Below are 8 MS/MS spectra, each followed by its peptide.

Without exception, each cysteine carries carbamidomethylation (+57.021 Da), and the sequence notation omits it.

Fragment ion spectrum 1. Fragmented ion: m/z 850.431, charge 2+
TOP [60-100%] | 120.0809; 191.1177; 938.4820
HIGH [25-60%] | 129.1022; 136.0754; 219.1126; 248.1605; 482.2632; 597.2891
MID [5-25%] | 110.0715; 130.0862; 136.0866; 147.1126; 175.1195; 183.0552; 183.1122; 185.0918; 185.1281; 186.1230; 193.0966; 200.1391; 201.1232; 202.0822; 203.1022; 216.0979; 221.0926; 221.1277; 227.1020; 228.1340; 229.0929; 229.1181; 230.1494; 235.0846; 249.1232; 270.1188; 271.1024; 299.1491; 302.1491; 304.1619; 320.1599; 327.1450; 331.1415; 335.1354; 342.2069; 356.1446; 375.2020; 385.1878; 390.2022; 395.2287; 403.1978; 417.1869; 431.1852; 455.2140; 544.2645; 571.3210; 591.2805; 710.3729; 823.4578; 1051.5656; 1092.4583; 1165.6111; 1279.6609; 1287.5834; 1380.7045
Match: AFTTNNIDLLDSFTK (prob. 0.99)
Peak assignments: 120.0809 (imm. F) | 938.4820 (y(8)) | 191.1177 (a(2)) | 219.1126 (b(2)) | 482.2632 (y(4)) | 597.2891 (y(5)) | 129.1022 (y(1)-H2O) | 248.1605 (y(2)) | 823.4578 (y(7)) | 147.1126 (y(1)) | 710.3729 (y(6)) | 1051.5656 (y(9)) | 200.1391 (internal NI-CO) | 201.1232 (internal ID-CO) | 185.0918 (internal TT-H2O) | 229.1181 (internal ID) | 130.0862 (y(1)-NH3) | 1165.6111 (y(10)) | 228.1340 (internal NI) | 395.2287 (y(3)) | 249.1232 (internal FT) | 320.1599 (b(3)) | 302.1491 (b(3)-H2O) | 216.0979 (internal TN) | 229.0929 (internal NN) | 403.1978 (b(4)-H2O) | 1279.6609 (y(11)) | 221.1277 (internal FT-CO) | 203.1022 (internal TT) | 230.1494 (y(2)-H2O) | 1380.7045 (y(12)) | 431.1852 (internal TTNN)

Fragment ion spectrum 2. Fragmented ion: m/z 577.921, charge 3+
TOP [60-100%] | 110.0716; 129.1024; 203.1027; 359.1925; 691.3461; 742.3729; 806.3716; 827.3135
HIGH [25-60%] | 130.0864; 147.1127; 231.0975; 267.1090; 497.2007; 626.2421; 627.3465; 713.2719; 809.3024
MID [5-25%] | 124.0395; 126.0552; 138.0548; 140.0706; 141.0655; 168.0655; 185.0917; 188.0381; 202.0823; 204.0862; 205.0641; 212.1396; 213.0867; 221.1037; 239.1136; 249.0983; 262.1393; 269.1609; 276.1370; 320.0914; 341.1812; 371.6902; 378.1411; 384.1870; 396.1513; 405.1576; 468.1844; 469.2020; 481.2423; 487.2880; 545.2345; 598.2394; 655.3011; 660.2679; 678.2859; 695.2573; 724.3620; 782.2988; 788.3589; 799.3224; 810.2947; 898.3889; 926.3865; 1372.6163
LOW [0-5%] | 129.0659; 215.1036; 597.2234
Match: TEEHESNVDGM[Oxidation]KPDK (prob. 0.99)
Peak assignments: 129.1024 (y(1)-H2O) | 359.1925 (y(3)) | 827.3135 (b(7)) | 110.0716 (imm. H) | 806.3716 (y(7)) | 203.1027 (a(2)) | 691.3461 (y(6)) | 742.3729 (y(7)-CH4SO) | 627.3465 (y(6)-CH4SO) | 231.0975 (b(2)) | 809.3024 (b(7)-H2O) | 267.1090 (internal EH) | 626.2421 (b(5)) | 147.1127 (y(1)) | 130.0864 (y(1)-NH3) | 497.2007 (b(4)) | 713.2719 (b(6)) | 249.0983 (internal EH-H2O) | 396.1513 (internal EEH) | 487.2880 (y(4)) | 341.1812 (y(3)-H2O) | 262.1393 (y(2)) | 695.2573 (b(6)-H2O) | 378.1411 (internal EEH-H2O) | 320.0914 (internal DGM[Oxidation]) | 213.0867 (b(2)-H2O) | 788.3589 (y(7)-H2O) | 799.3224 (a(7)) | 405.1576 (b(7)-H2O(2+)) | 926.3865 (b(8)) | 205.0641 (internal GM[Oxidation]) | 469.2020 (a(4)) | 276.1370 (internal M[Oxidation]K) | 468.1844 (internal HESN) | 202.0823 (internal SN) | 239.1136 (internal EH-CO) | 678.2859 (b(12)-H2O(2+)) | 898.3889 (a(8)) | 810.2947 (b(7)-NH3) | 1372.6163 (y(12)) | 215.1036 (internal VD)

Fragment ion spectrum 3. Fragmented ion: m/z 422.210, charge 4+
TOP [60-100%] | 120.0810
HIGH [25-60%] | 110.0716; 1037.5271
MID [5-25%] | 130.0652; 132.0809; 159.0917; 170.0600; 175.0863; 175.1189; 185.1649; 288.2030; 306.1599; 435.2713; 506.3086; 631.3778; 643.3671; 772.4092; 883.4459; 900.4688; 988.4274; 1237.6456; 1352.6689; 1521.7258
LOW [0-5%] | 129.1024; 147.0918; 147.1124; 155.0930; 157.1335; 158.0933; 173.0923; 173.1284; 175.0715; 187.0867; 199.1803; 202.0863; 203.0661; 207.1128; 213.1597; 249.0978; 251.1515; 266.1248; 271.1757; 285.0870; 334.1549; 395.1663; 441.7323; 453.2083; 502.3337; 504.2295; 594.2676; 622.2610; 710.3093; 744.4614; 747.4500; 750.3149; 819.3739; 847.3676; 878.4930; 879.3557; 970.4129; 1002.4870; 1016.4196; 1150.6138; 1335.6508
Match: FWDSLHQEHAFLR (prob. 0.99)
Peak assignments: 120.0810 (imm. F) | 110.0716 (imm. H) | 1037.5271 (y(8)) | 159.0917 (imm. W) | 506.3086 (y(4)) | 900.4688 (y(7)) | 643.3671 (y(5)) | 175.1189 (y(1)) | 435.2713 (y(3)) | 1521.7258 (y(12)-NH3) | 772.4092 (y(6)) | 1352.6689 (y(11)) | 883.4459 (y(7)-NH3) | 1237.6456 (y(10)) | 288.2030 (y(2)) | 306.1599 (a(2)) | 1150.6138 (y(9)) | 266.1248 (internal HQ) | 251.1515 (internal LH) | 441.7323 (y(7)-H2O(2+)) | 175.0715 (internal DS-CO) | 271.1757 (y(2)-NH3) | 1335.6508 (y(11)-NH3) | 453.2083 (internal DSLH) | 158.0933 (y(1)-NH3) | 203.0661 (internal DS) | 395.1663 (internal HQE) | 334.1549 (b(2))

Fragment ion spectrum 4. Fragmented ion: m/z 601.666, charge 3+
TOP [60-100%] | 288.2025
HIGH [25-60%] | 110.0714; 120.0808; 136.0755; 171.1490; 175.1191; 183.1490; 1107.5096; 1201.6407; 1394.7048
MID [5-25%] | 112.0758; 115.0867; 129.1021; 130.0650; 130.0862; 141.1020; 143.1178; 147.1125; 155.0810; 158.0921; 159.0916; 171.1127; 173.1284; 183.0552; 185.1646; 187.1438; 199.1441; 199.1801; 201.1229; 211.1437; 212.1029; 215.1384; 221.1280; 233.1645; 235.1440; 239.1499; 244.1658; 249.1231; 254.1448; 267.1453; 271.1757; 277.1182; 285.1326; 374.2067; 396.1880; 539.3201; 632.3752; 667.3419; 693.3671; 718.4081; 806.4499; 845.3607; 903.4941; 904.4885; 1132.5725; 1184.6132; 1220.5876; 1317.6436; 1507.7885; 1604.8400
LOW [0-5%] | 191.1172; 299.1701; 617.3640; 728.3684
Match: VVPIYVPRPDYTDIR (prob. 0.99)
Peak assignments: 288.2025 (y(2)) | 1394.7048 (y(11)) | 136.0755 (imm. Y) | 175.1191 (y(1)) | 171.1490 (a(2)) | 1604.8400 (y(13)) | 1507.7885 (y(12)) | 1132.5725 (y(9)) | 271.1757 (y(2)-NH3) | 374.2067 (internal PIY) | 199.1441 (b(2)) | 667.3419 (y(5)) | 158.0921 (y(1)-NH3)

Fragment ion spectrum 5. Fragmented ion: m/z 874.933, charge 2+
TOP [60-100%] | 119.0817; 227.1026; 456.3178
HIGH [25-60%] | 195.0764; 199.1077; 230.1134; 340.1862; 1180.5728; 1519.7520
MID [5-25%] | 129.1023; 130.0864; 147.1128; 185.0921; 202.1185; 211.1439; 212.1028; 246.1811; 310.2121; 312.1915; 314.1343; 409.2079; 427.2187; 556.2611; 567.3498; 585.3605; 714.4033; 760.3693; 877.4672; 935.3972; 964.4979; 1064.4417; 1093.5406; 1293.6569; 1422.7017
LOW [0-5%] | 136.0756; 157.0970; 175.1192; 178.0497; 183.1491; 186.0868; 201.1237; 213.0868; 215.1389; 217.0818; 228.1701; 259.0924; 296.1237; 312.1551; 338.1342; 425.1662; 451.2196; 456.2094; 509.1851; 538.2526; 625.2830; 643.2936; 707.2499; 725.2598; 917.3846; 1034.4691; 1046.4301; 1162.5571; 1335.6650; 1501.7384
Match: TQPEISESYEEPLVK (prob. 0.99)
Peak assignments: 227.1026 (internal PE) | 456.3178 (y(4)) | 230.1134 (b(2)) | 1180.5728 (y(10)) | 199.1077 (internal PE-CO) | 340.1862 (internal PEI) | 1519.7520 (y(13)) | 1293.6569 (y(11)) | 964.4979 (y(8)) | 246.1811 (y(2)) | 147.1128 (y(1)) | 211.1439 (internal PL) | 1093.5406 (y(9)) | 585.3605 (y(5)) | 877.4672 (y(7)) | 714.4033 (y(6)) | 427.2187 (internal PEIS) | 310.2121 (internal PLV) | 212.1028 (b(2)-H2O) | 129.1023 (y(1)-H2O) | 1422.7017 (y(12)) | 130.0864 (y(1)-NH3) | 567.3498 (y(5)-H2O) | 202.1185 (a(2)) | 556.2611 (internal PEISE) | 183.1491 (internal PL-CO) | 643.2936 (internal PEISES) | 1501.7384 (y(13)-H2O) | 201.1237 (internal IS) | 509.1851 (internal ESYE) | 259.0924 (internal EE) | 217.0818 (internal SE) | 136.0756 (imm. Y) | 1162.5571 (y(10)-H2O) | 228.1701 (y(2)-H2O) | 213.0868 (b(2)-NH3) | 456.2094 (b(4))

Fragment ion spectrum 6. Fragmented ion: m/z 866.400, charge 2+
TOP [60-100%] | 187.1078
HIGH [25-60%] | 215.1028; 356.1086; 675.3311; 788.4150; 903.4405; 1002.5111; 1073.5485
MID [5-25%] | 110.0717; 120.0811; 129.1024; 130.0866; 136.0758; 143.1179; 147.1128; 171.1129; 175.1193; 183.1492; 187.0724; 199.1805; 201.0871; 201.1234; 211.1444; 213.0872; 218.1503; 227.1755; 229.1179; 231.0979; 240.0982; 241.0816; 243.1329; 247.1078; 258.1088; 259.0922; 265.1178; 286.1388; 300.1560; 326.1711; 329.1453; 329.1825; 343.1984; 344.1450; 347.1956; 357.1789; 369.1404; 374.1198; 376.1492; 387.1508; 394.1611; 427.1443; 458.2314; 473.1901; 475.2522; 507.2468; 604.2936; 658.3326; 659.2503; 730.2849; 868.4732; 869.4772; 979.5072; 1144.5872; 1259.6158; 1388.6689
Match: DVEEDAAVDIAEQEAK (prob. 0.99)
Peak assignments: 187.1078 (a(2)) | 215.1028 (b(2)) | 903.4405 (y(8)) | 1002.5111 (y(9)) | 675.3311 (y(6)) | 1073.5485 (y(10)) | 356.1086 (internal EED-H2O) | 788.4150 (y(7)) | 475.2522 (y(4)) | 604.2936 (y(5)) | 258.1088 (internal EQ) | 241.0816 (internal EE-H2O) | 147.1128 (y(1)) | 259.0922 (internal EE) | 344.1450 (b(3)) | 129.1024 (y(1)-H2O) | 1144.5872 (y(11)) | 374.1198 (internal EED) | 1259.6158 (y(12)) | 229.1179 (internal VE) | 218.1503 (y(2)) | 201.1234 (y(2)-NH3) | 329.1825 (y(3)-H2O) | 329.1453 (internal AEQ) | 231.0979 (internal EE-CO) | 130.0866 (y(1)-NH3) | 730.2849 (b(7)) | 286.1388 (internal AVD) | 347.1956 (y(3)) | 171.1129 (internal AV) | 357.1789 (internal DAAV) | 240.0982 (internal EQ-H2O) | 300.1560 (internal DIA) | 201.0871 (internal AE) | 369.1404 (internal EQE-H2O) | 1388.6689 (y(13)) | 659.2503 (b(6)) | 387.1508 (internal EQE) | 143.1179 (internal AV-CO) | 473.1901 (b(4)) | 187.0724 (internal DA)

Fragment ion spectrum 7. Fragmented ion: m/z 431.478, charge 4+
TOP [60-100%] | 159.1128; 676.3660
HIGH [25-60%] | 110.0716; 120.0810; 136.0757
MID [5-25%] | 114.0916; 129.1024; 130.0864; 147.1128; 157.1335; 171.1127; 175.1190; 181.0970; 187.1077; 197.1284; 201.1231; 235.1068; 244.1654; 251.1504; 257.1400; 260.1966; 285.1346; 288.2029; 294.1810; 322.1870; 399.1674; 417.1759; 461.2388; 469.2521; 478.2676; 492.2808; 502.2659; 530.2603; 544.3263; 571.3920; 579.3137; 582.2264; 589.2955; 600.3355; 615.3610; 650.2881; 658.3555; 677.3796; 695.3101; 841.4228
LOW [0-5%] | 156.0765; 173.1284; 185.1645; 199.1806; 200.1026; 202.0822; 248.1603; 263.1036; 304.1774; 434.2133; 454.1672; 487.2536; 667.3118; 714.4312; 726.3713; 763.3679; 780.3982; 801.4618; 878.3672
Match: LSGHGDQINSVALHFK (prob. 0.99)
Peak assignments: 110.0716 (imm. H) | 120.0810 (imm. F) | 615.3610 (y(5)) | 129.1024 (y(1)-H2O) | 147.1128 (y(1)) | 322.1870 (internal ALH) | 695.3101 (b(7)) | 294.1810 (y(2)) | 130.0864 (y(1)-NH3) | 544.3263 (y(4)) | 201.1231 (b(2)) | 469.2521 (internal ALHF) | 173.1284 (a(2)) | 801.4618 (y(7)) | 434.2133 (b(5)-H2O) | 714.4312 (y(6)) | 667.3118 (a(7))

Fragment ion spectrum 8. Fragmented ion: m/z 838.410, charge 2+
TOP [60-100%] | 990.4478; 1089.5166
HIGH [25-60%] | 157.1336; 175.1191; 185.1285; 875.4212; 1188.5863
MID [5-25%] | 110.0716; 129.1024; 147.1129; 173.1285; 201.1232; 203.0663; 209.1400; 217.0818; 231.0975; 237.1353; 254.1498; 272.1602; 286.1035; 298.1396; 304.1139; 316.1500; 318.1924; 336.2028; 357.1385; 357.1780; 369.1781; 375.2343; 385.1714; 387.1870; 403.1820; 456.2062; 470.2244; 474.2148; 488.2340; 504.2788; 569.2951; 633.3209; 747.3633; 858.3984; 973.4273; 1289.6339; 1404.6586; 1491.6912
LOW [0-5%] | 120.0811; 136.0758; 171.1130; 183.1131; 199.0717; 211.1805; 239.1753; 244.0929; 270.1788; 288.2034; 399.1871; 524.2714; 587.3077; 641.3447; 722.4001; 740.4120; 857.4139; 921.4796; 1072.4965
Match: ALSDTVVDQNEESLR (prob. 0.99)
Peak assignments: 1089.5166 (y(9)) | 990.4478 (y(8)) | 157.1336 (a(2)) | 875.4212 (y(7)) | 185.1285 (b(2)) | 1188.5863 (y(10)) | 175.1191 (y(1)) | 286.1035 (internal SDT-H2O) | 304.1139 (internal SDT) | 375.2343 (y(3)) | 1491.6912 (y(13)) | 1289.6339 (y(11)) | 747.3633 (y(6)) | 858.3984 (y(7)-NH3) | 201.1232 (internal LS) | 504.2788 (y(4)) | 272.1602 (b(3)) | 470.2244 (b(5)-H2O) | 298.1396 (internal LSD-H2O) | 173.1285 (internal LS-CO) | 387.1870 (b(4)) | 1404.6586 (y(12)) | 488.2340 (b(5)) | 217.0818 (internal DT) | 316.1500 (internal LSD) | 569.2951 (b(6)-H2O) | 254.1498 (b(3)-H2O) | 403.1820 (internal SDTV) | 633.3209 (y(5)) | 369.1781 (b(4)-H2O) | 203.0663 (internal SD) | 973.4273 (y(8)-NH3) | 1072.4965 (y(9)-NH3) | 857.4139 (y(7)-H2O) | 183.1131 (internal LS-H2O) | 199.0717 (internal DT-H2O) | 288.2034 (y(2)) | 587.3077 (b(6)) | 244.0929 (internal DQ)

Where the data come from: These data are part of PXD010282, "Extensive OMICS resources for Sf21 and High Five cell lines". The study covers Spodoptera frugiperda and Trichoplusia ni. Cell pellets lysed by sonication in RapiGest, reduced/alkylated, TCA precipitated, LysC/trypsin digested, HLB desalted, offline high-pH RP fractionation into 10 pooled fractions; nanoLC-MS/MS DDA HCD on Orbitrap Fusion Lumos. Digestion was done with trypsin. Fragment peaks have been charge-reduced to 1+ wherever their charge could be determined.